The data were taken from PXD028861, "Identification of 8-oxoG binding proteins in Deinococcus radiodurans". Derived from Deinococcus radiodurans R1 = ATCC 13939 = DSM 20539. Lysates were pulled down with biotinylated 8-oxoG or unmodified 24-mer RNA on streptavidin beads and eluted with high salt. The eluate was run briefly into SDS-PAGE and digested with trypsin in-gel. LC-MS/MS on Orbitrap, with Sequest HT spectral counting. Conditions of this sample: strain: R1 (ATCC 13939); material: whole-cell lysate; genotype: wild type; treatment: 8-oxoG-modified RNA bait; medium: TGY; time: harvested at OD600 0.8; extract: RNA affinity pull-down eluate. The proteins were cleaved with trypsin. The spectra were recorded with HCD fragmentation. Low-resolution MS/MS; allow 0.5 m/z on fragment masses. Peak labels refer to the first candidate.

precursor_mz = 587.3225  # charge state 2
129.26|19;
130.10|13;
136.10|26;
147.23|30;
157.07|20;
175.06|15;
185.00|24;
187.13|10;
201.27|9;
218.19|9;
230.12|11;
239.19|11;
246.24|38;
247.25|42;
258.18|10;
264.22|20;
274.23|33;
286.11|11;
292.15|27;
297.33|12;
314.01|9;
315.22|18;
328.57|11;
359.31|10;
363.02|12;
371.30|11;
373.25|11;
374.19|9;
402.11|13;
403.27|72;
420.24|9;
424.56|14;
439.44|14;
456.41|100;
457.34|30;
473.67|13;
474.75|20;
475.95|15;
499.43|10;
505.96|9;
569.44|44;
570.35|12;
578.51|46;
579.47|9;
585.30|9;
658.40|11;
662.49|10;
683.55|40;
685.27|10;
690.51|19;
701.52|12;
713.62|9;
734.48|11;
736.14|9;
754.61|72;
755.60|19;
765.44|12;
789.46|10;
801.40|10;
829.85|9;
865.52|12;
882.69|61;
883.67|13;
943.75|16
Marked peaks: 136.10 -> imm. Y | 175.06 -> y1 | 246.24 -> y2 | 264.22 -> a2 | 274.23 -> b2-H2O | 292.15 -> b2 | 359.31 -> y3 | 403.27 -> b3-NH3 | 420.24 -> b3 | 456.41 -> y4 | 457.34 -> y4 isotope | 569.44 -> y5 | 570.35 -> y5 isotope | 578.51 -> precursor-H2O 2+ | 683.55 -> y6 | 754.61 -> y7 | 755.60 -> y7 isotope | 882.69 -> y8 | 883.67 -> y8 isotope
Suggested sequence: QYQANIPLAR [very high, 99%]
PTMs: none; Elemental formula: C52H84N16O15; Theoretical neutral mass: 1172.6302 Da; Error: +0.2 ppm; Share of listed intensity explained: 53%; Backbone bonds with an ion: 8 of 9; Protein match: 3-oxoacyl-[acyl-carrier-protein] reductase (DR_1943, Q9RT26); Location: 209-218